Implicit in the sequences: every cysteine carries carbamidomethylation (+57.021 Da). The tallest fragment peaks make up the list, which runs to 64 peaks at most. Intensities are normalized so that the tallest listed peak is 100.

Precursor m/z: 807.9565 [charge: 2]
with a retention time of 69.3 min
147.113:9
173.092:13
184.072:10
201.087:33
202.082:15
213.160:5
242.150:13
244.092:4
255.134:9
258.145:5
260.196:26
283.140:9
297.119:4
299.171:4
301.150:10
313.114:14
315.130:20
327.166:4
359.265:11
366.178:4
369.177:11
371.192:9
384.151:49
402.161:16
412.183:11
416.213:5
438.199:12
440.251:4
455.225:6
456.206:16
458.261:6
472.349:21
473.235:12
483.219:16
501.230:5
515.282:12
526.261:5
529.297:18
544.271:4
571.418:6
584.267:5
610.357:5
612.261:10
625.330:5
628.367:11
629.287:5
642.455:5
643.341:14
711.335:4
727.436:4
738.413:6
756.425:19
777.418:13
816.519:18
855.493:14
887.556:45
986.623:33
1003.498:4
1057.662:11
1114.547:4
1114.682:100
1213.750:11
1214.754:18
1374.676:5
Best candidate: AENSVGAVASSAVLVIK
Match probability: 99%
Modified residues: none
Chemical formula: C70H123N19O24
Monoisotopic mass: 1613.8988 Da
Intensity explained: 67%
Bonds covered: 14 of 16
Source protein: Titin (Ttn, A2ASS6)
Protein positions: 7982-7998
Organism: Mus musculus
Observed mass: 1613.898 Da
Marked peaks:
147.11,y1
173.09,a2
184.07,internal NS-H2O
201.09,b2
202.08,internal NS
213.16,internal VL
242.15,internal AVA
244.09,internal EN
258.15,internal VAS
260.20,y2
283.14,internal NSV-H2O
297.12,b3-H2O
299.17,internal GAVA
301.15,internal NSV
315.13,b3
359.27,y3
384.15,b4-H2O
402.16,b4
472.35,y4
473.24,a5
483.22,b5-H2O
501.23,b5
571.42,y5
612.26,b7-NH3
629.29,b7
642.46,y6
711.34,b8-NH3
816.52,y8
887.56,y9
986.62,y10
1057.66,y11
1114.68,y12
1213.75,y13

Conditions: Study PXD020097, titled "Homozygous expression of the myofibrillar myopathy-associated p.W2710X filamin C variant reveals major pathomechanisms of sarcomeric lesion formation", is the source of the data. Source species: Mus musculus. Recorded for this sample: material: soleus muscle fiber sarcoplasm, laser-microdissected; extract: tryptic digest. Digestion of the proteins employed trypsin. Data acquired on Q Exactive.